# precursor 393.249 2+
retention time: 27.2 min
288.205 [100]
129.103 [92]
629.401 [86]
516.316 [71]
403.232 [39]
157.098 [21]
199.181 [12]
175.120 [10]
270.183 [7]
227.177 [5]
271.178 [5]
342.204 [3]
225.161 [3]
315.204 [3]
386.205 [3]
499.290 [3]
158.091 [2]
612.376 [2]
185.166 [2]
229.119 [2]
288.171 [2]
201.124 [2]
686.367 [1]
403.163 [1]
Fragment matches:
175.120: y1
288.205: y2
403.232: y3
516.316: y4
629.401: y5
315.204: y5++
157.098: b2
270.183: b3
158.091: y1-NH3
271.178: y2-NH3
386.205: y3-NH3
499.290: y4-NH3
612.376: y5-NH3
129.103: a2
199.181: int IL-CO
201.124: int LD-CO
227.177: int IL
229.119: int LD
342.204: int ILD
Sequence: GVILDLR
Chance of being right: 0.98
Other contenders: nothing close
Modified residues: none
Share of listed intensity explained: 98%
Precursor neutral mass: 784.483 Da
Stretches of unproven order: G1-V2

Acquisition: Sample conditions: material: cells; genotype: wild type; treatment: electron donor: methanol; dose: 20 mM; medium: sulfate basal medium with cobalt and vitamin B12; time: mid-exponential phase. Proteins were proteolysed with trypsin. Mass spectrometer Orbitrap Exploris 480, fragmentation HCD.